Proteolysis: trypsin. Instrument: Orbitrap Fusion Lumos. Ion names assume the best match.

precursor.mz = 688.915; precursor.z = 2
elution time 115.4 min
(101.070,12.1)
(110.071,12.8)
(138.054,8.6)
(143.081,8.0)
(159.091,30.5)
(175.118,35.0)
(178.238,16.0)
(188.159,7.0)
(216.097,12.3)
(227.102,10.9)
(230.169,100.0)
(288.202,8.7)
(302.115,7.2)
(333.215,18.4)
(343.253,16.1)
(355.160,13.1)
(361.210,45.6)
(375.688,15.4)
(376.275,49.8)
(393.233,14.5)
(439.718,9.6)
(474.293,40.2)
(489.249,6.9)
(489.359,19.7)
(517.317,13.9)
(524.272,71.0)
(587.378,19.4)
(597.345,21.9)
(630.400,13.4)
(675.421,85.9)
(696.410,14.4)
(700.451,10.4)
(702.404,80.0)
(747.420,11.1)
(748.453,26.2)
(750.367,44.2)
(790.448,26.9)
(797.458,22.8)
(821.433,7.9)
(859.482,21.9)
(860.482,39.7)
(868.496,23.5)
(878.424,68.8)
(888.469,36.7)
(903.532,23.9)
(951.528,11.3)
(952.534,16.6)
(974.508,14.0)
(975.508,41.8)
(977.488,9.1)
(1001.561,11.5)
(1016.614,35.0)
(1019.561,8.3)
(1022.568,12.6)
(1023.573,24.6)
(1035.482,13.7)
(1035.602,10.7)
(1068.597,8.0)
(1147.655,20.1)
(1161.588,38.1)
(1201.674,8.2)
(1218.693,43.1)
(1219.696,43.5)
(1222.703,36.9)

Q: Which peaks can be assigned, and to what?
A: 376.275 y1; 489.359 y2; 675.421 y4; 790.448 y5; 903.532 y6; 1016.614 y7; 361.210 b1; 474.293 b2; 587.378 b3; 702.404 b4; 888.469 b6; 333.215 a1; 230.169 whole tag

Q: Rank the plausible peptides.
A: (tmt)-MLLDGEIK(tmt)
Confidence: high
Likely also present: (tmt)-YMPEQVAM(ox)ATVTALHR/3 at m/z 688.36, with 175.118 y1; 524.272 b2; 597.345 y5; 696.410 y6; 750.367 b4; 797.458 y7; 868.496 y8; 878.424 b5; 977.488 b6